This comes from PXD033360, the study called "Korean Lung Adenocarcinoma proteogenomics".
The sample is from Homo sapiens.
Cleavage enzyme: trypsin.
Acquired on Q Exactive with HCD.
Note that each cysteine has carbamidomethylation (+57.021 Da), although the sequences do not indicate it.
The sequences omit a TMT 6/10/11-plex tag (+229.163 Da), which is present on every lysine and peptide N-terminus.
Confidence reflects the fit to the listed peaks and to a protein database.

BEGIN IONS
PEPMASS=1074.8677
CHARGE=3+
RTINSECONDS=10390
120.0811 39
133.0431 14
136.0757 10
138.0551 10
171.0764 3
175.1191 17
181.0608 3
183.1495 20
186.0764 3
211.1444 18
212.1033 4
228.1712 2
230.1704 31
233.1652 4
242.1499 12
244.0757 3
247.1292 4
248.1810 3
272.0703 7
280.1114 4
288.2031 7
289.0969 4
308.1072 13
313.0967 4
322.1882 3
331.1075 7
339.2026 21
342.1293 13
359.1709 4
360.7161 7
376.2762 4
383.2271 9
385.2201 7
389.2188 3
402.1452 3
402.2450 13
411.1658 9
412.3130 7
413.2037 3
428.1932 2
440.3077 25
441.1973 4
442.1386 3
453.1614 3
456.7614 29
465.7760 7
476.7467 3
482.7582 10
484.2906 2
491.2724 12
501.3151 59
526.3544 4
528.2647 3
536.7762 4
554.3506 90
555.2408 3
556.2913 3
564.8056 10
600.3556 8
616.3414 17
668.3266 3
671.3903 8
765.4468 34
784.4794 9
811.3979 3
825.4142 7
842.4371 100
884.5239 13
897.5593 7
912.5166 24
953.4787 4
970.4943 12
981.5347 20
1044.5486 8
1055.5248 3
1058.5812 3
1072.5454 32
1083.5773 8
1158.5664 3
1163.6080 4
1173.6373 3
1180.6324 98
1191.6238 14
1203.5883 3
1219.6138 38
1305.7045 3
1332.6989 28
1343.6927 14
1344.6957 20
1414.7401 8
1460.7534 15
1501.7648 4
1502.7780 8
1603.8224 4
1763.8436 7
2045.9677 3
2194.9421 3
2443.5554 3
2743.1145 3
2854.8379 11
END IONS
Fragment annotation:
175.12 y1 +R
288.20 y2 +L
402.25 y3 +N
501.32 y4 +V
616.34 y5 +D
842.44 y7 +PE
970.49 y8 +Q
1083.58 y9 +L
1180.63 y10 +P
1343.69 y11 +Y
1414.74 y12 +A
1501.76 y13 +S
440.31 b2 +PL
554.35 b3 +N
765.45 b5 +PN
912.52 b6 +F
1072.55 b7 +C
1219.61 b8 +F
1332.70 b9 +L
1460.75 b10 +Q
385.22 y3-NH3
484.29 y4-NH3
825.41 y7-NH3
476.75 y8-H2O++
1163.61 y10-NH3
1055.52 b7-NH3
412.31 a2
526.35 a3
884.52 a6
1044.55 a7
1191.62 a8
183.15 internal PL-CO
211.14 internal PL
212.10 internal NP
242.15 internal LQ
280.11 internal FC-CO
289.10 internal QC
308.11 internal FC
339.20 internal PLQ
342.13 internal PED
359.17 internal PNF
389.22 internal FLQ
441.20 internal PEDV
555.24 internal PEDVN
668.33 internal PEDVNL
120.08 immonium F
133.04 immonium C(cam)
136.08 immonium Y
230.17 tag ion
1344.70 y11 M+1
Top hit: PLNPNFCFLQCTSAYPLQPEDVNLR (confidence 0.99)
Mass error: -0.9 ppm | Cleavages seen: 20 of 24 | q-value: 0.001 | From protein: N-acetylneuraminate-9-phosphate synthase (NANS, Q9NR45) | Measured neutral mass: 3221.581 Da | Order not fixed by the main ion series: P1-L2, P4-N5, C11-T12, P19-E20